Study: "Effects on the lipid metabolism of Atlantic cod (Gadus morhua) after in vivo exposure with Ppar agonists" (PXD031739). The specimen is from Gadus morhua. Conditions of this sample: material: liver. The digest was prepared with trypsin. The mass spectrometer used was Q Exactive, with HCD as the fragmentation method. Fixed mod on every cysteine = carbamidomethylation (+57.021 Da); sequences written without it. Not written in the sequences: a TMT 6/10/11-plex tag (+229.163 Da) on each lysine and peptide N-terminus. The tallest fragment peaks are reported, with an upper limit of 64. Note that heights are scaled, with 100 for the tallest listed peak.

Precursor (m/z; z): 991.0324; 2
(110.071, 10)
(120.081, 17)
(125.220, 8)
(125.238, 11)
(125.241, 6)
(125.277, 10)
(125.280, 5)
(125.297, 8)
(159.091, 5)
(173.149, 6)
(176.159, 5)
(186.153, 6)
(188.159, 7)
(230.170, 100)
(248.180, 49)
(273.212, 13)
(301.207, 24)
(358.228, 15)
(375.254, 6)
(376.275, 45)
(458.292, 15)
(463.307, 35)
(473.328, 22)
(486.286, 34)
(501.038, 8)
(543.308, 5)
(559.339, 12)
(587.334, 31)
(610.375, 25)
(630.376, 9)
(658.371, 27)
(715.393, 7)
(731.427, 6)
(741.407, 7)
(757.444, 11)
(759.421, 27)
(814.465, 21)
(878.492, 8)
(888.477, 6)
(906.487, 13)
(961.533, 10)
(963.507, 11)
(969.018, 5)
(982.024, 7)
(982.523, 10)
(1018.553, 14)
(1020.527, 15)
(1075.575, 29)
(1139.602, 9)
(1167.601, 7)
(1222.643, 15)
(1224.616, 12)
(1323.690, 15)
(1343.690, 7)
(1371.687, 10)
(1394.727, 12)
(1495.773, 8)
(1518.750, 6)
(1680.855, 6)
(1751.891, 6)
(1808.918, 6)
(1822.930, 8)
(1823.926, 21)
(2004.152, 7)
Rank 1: AGQTATFGGFGFFSK
Confidence in the match: secure
Could also be: none
PTMs: only the fixed ones | Formula: C88[13C]8H139N19[15N]2O24 | Precursor error: -0.4 ppm | Intensity explained: 75% | Bond coverage: 14 of 14 | Source protein: Thyroid hormone receptor associated protein 3b (THRAP3, A0A8C5C4Z7) | Residues: 295-309 | Organism: Gadus morhua | Residues the ladder does not order: none
Assigned peaks: whole tag = 230.170; y1 = 376.275; y2 = 463.307; b3 = 486.286; b4 = 587.334; y8 = 1075.575; b6 = 759.421; b5 = 658.371; y3 = 610.375; b1 = 301.207; y5 = 814.465; immonium F = 120.081; b9 = 1020.527; y9 = 1222.643; b2 = 358.228; a3 = 458.292; y10 = 1323.690; y7 = 1018.553; b7 = 906.487; a1 = 273.212; a4 = 559.339; b11 = 1224.616; y11 = 1394.727; b8 = 963.507; y4 = 757.444; y6 = 961.533; precursor-NH3^2+ = 982.523; b12 = 1371.687; a5 = 630.376; a10 = 1139.602; a7 = 878.492; y12 = 1495.773; b6-H2O = 741.407; b10 = 1167.601; precursor-H2O^2+ = 982.024; a12 = 1343.690; b7-H2O = 888.477; b13 = 1518.750; y14 = 1680.855; a6 = 731.427